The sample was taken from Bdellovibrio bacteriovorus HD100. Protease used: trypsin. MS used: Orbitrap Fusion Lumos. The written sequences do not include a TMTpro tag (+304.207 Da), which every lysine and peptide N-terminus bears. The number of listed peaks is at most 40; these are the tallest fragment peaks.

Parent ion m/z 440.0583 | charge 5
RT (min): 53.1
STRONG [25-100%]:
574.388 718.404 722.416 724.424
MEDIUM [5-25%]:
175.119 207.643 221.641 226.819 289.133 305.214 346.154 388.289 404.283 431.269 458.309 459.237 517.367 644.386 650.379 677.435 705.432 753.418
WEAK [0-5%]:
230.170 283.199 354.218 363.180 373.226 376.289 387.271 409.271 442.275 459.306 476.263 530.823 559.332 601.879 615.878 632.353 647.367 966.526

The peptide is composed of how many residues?
Length: 14 residues.

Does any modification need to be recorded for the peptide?
Modifications to report: none.

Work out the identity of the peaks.
175.119: y1; 387.271: y3; 458.309: y4; 644.386: y5; 966.526: y8; 442.275: b1; 221.641: b1²⁺; 530.823: b4²⁺; 354.218: b4³⁺; 559.332: b5²⁺; 373.226: b5³⁺; 615.878: b6²⁺; 305.214: cleaved tag

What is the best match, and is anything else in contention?
HKADGIGHQWAVLR (high)

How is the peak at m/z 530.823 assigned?
That peak, m/z 530.823, is b4²⁺: the first 4 residues (HKAD), charge 2+.

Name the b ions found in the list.
b1, b4, b5 and b6.

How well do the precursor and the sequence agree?
The computed m/z is 440.0587; the error is therefore -1.0 ppm.